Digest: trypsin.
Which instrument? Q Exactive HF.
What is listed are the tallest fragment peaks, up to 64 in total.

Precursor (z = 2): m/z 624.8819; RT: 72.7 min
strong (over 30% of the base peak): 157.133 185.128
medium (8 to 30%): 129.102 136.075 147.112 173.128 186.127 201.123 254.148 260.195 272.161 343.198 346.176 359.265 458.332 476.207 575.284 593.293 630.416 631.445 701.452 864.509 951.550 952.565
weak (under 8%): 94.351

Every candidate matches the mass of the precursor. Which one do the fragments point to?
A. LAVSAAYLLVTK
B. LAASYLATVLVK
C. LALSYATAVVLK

The answer is C. Match counts for b and y ions: 2 for A, 6 for B and 9 for C.

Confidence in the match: very strong, 99%
Interpreted peaks:
129.10	y1-H2O+
136.08	immonium Y
147.11	y1+
157.13	a2+
173.13	internal LS-CO
185.13	b2+
201.12	internal LS
254.15	internal ALS-H2O
260.20	y2+
272.16	internal ALS
343.20	internal ATAV
359.27	y3+
458.33	y4+
630.42	y6+
701.45	y7+
864.51	y8+
951.55	y9+